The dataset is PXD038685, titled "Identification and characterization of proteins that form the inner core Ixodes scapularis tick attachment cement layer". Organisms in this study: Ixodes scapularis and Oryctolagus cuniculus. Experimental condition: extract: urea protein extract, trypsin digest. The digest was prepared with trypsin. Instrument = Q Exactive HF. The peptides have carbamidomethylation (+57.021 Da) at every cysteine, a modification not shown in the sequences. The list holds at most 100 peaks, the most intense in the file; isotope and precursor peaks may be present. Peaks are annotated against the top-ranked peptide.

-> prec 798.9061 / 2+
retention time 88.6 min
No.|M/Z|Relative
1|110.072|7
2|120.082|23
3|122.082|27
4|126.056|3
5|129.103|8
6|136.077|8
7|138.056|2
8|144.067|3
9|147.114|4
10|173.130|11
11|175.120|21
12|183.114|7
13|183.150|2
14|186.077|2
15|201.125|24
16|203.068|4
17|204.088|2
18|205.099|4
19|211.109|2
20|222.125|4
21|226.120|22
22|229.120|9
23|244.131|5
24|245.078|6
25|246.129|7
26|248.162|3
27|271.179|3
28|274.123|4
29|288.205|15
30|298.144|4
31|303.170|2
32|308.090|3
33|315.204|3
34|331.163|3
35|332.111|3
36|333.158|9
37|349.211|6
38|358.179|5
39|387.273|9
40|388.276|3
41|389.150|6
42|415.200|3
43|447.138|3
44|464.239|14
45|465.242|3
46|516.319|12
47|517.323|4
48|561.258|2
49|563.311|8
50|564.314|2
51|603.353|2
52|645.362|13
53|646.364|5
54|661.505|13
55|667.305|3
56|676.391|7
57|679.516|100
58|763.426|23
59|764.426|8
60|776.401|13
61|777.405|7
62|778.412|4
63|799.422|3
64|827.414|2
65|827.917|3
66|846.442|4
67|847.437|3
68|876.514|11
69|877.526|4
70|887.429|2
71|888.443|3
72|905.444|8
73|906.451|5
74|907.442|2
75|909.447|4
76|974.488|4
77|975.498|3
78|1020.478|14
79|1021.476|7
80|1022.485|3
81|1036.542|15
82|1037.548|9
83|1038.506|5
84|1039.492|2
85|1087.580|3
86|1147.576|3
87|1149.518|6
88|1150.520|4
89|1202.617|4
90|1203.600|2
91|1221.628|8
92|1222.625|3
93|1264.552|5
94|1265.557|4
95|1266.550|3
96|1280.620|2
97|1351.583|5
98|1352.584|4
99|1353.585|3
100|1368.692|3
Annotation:
ion	m/z
y1 +K	147.114
y2 +T	248.162
y3 +T	349.211
y4 +D	464.239
y5 +V	563.311
y6 +L	676.391
y7 +S	763.426
y8 +L	876.514
y9 +C	1036.542
y11 +GQ	1221.628
y12 +F	1368.692
b2 +EV	229.120
y1-H2O	129.103
y10-NH3	1147.576
b2-H2O	211.109
b3-H2O	358.179
b4-H2O	415.200
a2	201.125
internal FGQ	333.158
imm(F)	120.082
y4 M+1	465.242
y5 M+1	564.314
y7 M+1	764.426
y8 M+1	877.526
y9 M+1	1037.548
y11 M+1	1222.625
Putative peptide: EVFGQCLSLVDTTK (secure, 99%)
Modifications: only the fixed ones
Theoretical neutral mass: 1595.7865 Da
Intensity explained: 30%
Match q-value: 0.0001
Protein's organism: Ixodes scapularis
Neutral mass: 1595.798 Da
Order taken from the database: E1-V2, G4-Q5